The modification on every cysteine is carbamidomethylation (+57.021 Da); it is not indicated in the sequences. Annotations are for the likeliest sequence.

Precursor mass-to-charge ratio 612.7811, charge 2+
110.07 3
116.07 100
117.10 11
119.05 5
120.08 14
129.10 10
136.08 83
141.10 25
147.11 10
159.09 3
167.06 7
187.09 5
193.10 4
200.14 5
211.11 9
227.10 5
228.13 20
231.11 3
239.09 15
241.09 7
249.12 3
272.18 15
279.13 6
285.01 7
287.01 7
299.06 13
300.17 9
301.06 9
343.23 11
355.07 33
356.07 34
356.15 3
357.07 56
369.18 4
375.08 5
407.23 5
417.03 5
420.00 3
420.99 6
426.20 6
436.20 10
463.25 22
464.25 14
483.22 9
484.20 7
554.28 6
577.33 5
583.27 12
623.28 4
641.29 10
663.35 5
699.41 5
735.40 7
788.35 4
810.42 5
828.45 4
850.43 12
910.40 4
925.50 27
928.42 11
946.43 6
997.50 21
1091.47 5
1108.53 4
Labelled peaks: 116.07 y1 | 136.08 immonium Y | 120.08 immonium F | 928.42 b8-H2O | 436.20 b7-H2O 2+ | 641.29 b5 | 483.22 b3 | 946.43 b8 | 279.13 y2 | 1091.47 b9-H2O | 788.35 b6 | 623.28 b5-H2O
Plausible peptides:
1) [Gln->pyro-Glu]-QEK[GG]SAFTGYP, almost certain
Modifications: cyclisation to pyroglutamate on the N-terminus and a diglycine remnant of ubiquitin on K3
Calculated mass: 1223.5459 Da
Bond coverage: 5 of 9
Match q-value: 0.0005
Protein match: Actin cortical patch SUR7/pH-response regulator PalI (A0A0F7SHG3)
Position in protein: 510-519
Organism: Phaffia rhodozyma
Neutral mass: 1223.548 Da
Residues the ladder does not order: Q1-K3, S4-A5, T7-G8

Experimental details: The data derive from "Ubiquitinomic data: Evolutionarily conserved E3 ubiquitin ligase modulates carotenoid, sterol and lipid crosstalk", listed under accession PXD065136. The biological source of the sample is Phaffia rhodozyma. Experimental condition: strain: CBS 6938; material: cells; time: 12 h culture; extract: K-ε-GG ubiquitin remnant peptide enrichment. The protease here was trypsin. Setup: Q Exactive HF-X, HCD.